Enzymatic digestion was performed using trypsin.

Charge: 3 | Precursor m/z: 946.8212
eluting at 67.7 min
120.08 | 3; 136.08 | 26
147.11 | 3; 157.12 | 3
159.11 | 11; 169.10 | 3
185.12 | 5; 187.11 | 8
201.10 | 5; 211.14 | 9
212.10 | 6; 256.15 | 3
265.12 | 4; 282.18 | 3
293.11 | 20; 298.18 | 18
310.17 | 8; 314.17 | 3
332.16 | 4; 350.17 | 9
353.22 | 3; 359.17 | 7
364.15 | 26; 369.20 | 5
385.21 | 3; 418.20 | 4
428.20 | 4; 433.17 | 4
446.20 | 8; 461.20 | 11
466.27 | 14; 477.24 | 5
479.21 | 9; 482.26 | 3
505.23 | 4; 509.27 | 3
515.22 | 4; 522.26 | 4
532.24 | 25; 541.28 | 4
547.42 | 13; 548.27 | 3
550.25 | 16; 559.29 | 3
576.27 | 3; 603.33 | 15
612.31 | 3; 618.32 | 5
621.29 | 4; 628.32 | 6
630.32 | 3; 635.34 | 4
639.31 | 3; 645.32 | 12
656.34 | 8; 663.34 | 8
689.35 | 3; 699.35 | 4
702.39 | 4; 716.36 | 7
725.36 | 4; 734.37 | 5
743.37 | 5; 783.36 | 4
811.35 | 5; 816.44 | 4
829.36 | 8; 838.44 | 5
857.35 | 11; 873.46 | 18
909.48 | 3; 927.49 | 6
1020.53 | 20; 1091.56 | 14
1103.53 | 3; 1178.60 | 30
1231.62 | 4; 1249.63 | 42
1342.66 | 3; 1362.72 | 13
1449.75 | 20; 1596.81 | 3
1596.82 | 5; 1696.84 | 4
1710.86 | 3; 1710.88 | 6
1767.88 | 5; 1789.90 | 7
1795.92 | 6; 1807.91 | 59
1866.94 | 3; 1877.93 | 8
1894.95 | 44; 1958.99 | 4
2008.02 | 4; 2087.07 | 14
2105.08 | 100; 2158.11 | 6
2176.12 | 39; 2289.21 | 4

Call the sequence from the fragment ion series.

The neutral mass calculated from the precursor m/z 946.8212 and charge 3+ is 2837.442 Da.

y-ion ladder, read starting at the C-terminus, from H2O plus a proton (19.018):
y2 310.17: +291.15 = a gap that may be K + Y (this step gives no order)
y 466.27: +156.10 = a gap that may be R, or G + V (this step gives no order)
y 603.33: +137.06 = H
y 702.39: +99.06 = V
y 816.44: +114.05 = N
y 873.46: +57.02 = G
y 1020.53: +147.07 = F
y 1091.56: +71.03 = A
y 1178.60: +87.04 = S
y 1249.63: +71.03 = A
y 1362.72: +113.09 = L/I
y 1449.75: +87.03 = S
y 1596.82: +147.07 = F
y 1710.86: +114.04 = N
y 1807.91: +97.05 = P
y 1894.95: +87.04 = S
y 2008.02: +113.07 = L/I
y 2105.08: +97.06 = P
y 2176.12: +71.04 = A
y 2289.21: +113.09 = L/I
Remaining mass between the last y ion and MH+: 549.24 = a gap, left open

b ions, from the N-terminus, starting at a proton (1.007):
b2 187.11: +186.10 = a gap that may be S + V (this step gives no order)
b3 350.17: +163.06 = Y
b4 479.21: +129.04 = E
b5 550.25: +71.04 = A
b6 663.34: +113.09 = L/I
b7 734.37: +71.03 = A

The steps fix <186.10>YEALAPLSPNFSLASAFGNVH<156.10><291.15>, where a mass stands for residues that they leave open. Mass does not tell L from I, so L stands for either.

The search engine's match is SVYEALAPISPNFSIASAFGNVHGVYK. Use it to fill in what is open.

186.10: SV, 186.100 by calculation
156.10: GV, 156.090 by calculation
291.15: YK, 291.158 by calculation
Whole peptide: calculated 2837.439 Da, measured 2837.442.

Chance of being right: 0.99
Ion assignments:
  120.08 immonium F
  136.08 immonium Y
  159.11 a2
  169.10 b2-H2O
  187.11 b2
  212.10 internal PN
  265.12 internal YE-CO
  293.11 internal YE
  298.18 internal PIS
  310.17 y2
  314.17 internal EAL
  332.16 b3-H2O
  350.17 b3
  353.22 internal ALAP
  359.17 internal PNF
  364.15 internal YEA
  385.21 internal EALA
  446.20 internal SPNF
  461.20 b4-H2O
  466.27 y4
  477.24 internal YEAL
  479.21 b4
  509.27 internal PISPN
  522.26 a5
  532.24 b5-H2O
  550.25 b5
  559.29 internal PNFSI
  603.33 y5
  630.32 internal PNFSIA
  635.34 a6
  645.32 b6-H2O
  656.34 internal PISPNF
  663.34 b6
  702.39 y6
  716.36 b7-H2O
  734.37 b7
  816.44 y7
  873.46 y8
  1020.53 y9
  1091.56 y10
  1178.60 y11
  1231.62 y12-H2O
  1249.63 y12
  1362.72 y13
  1449.75 y14
  1596.82 y15
  1710.86 y16
  1789.90 y17-H2O
  1807.91 y17
  1877.93 y18-NH3
  1894.95 y18
  2008.02 y19
  2087.07 y20-H2O
  2105.08 y20
  2158.11 y21-H2O
  2176.12 y21
  2289.21 y22